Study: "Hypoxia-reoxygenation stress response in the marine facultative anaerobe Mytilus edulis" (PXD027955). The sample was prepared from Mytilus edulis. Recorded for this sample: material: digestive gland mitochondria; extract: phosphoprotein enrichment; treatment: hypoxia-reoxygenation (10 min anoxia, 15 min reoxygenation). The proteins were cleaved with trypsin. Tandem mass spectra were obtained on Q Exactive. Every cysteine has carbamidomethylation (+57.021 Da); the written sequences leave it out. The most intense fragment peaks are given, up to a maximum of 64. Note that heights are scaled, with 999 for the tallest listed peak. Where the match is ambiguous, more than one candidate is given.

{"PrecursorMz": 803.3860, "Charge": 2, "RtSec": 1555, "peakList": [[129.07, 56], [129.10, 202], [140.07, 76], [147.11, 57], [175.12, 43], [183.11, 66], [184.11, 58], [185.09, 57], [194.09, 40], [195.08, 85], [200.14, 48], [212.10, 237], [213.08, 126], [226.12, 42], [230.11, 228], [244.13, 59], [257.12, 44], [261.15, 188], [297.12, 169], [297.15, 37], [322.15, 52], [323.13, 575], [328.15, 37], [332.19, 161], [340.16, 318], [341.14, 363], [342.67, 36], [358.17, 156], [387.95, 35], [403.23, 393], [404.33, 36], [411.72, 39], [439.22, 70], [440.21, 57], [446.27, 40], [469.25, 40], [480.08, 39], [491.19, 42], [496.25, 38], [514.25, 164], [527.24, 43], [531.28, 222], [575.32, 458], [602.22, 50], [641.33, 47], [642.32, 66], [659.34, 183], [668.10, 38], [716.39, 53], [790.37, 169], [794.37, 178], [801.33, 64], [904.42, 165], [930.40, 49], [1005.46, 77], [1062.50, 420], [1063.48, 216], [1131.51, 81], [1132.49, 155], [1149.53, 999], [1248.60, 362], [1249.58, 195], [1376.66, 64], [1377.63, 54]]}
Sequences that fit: {"QTQVSGTNMQQAANK": "99%"}
Elemental formula: C63H108N22O25S; Error: -0.1 ppm; Explained intensity: 67%; Bond coverage: 13 of 14; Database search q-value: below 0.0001; Observed mass: 1604.757 Da; Residues the ladder does not order: Q1-T2
Matched peaks: 129.10 = y1-H2O; 147.11 = y1; 212.10 = b2-H2O; 213.08 = b2-NH3; 230.11 = b2; 244.13 = y2-NH3; 257.12 = int QQ; 261.15 = y2; 332.19 = y3; 340.16 = b3-H2O; 341.14 = b3-NH3; 358.17 = b3; 403.23 = y4; 439.22 = b4-H2O; 440.21 = b4-NH3; 514.25 = y5-NH3; 527.24 = b5-NH3; 531.28 = y5; 642.32 = y6-NH3; 659.34 = y6; 790.37 = y7; 794.37 = p-H2O++; 904.42 = y8; 930.40 = b9-NH3; 1005.46 = y9; 1062.50 = y10; 1131.51 = y11-H2O; 1132.49 = y11-NH3; 1149.53 = y11; 1248.60 = y12; 1376.66 = y13